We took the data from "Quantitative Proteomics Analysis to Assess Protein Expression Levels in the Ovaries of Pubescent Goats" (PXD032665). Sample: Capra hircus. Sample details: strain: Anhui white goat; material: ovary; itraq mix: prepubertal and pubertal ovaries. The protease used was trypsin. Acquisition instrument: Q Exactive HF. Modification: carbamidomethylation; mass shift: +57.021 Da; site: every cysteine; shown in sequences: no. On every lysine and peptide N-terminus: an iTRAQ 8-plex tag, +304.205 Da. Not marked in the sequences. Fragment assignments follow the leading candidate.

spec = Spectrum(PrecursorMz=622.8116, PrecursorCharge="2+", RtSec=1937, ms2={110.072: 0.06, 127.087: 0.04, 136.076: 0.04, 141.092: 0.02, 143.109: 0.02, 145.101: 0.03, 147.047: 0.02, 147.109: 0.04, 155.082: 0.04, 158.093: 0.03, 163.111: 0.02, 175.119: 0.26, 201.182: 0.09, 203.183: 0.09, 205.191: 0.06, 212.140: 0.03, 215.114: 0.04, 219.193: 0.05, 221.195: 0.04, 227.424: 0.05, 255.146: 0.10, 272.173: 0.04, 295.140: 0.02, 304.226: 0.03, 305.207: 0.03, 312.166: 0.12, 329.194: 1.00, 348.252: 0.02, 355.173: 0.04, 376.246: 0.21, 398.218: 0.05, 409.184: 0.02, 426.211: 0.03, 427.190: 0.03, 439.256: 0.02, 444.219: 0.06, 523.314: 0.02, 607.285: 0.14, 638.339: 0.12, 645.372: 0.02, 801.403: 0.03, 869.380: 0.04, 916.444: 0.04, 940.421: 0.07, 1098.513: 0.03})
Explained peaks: 175.119 y1; 272.173 y2; 329.194 y3; 444.219 y4; 607.285 y5; 869.380 y7; 376.246 b1; 523.314 b2; 638.339 b3; 801.403 b4; 916.444 b5; 158.093 y1-17; 255.146 y2-17; 312.166 y3-17; 426.211 y4-18; 427.190 y4-17; 348.252 a1; 127.087 internal GP-28; 155.082 internal GP; 136.076 immonium Y
Interpretation: AFDYN[Deamidated]GPR - confident, 99%
Mods: deamidation on N5; Monoisotopic mass: 1243.6140 Da; Precursor error: -4.3 ppm; Matched intensity: 71%; Backbone bonds with an ion: 7 of 7; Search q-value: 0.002; Residues the ladder does not order: none